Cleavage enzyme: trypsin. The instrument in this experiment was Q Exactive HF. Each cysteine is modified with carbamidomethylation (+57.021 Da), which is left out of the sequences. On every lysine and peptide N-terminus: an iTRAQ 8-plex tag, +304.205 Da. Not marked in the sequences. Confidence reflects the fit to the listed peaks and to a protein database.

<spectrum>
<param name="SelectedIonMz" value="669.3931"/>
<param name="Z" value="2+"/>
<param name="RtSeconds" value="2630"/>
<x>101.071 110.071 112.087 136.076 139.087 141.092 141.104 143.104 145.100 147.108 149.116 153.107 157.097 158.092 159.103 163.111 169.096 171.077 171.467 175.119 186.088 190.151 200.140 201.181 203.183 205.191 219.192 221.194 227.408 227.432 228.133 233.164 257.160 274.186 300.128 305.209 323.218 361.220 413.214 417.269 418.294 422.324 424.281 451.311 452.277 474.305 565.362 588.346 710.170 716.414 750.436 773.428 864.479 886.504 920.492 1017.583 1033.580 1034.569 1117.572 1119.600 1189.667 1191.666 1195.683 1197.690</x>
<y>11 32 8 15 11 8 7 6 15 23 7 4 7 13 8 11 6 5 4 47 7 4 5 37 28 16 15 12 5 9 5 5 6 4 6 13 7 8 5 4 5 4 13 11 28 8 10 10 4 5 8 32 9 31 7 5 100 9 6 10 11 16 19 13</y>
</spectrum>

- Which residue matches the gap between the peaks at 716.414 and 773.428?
  The residue mass of glycine (G) is 57.021, which matches the gap of 57.014.

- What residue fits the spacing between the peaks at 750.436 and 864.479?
  The residue matching the gap of 114.043 is asparagine (N), residue mass 114.043.

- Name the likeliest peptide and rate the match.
  * FLGQNLSVR	0.99

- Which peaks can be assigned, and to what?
  immonium Q = 101.071 | immonium R-NH3 = 112.087 | y1-NH3 = 158.092 | y1 = 175.119 | y2-NH3 = 257.160 | y2 = 274.186 | int GQN = 300.128 | tag ion = 305.209 | y3 = 361.220 | int LGQN = 413.214 | a1 = 424.281 | b1 = 452.277 | y4 = 474.305 | b2 = 565.362 | y5 = 588.346 | y6 = 716.414 | b4 = 750.436 | y7 = 773.428 | b5 = 864.479 | y8 = 886.504

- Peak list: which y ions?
  y1, y2, y3, y4, y5, y6, y7 and y8.

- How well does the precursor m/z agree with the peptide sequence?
  The m/z should be 669.3958 in theory, so the error is -4.0 ppm.

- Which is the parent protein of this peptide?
  Peptidase inhibitor 15 (PI15, A0A452EU85), residues 120 to 128.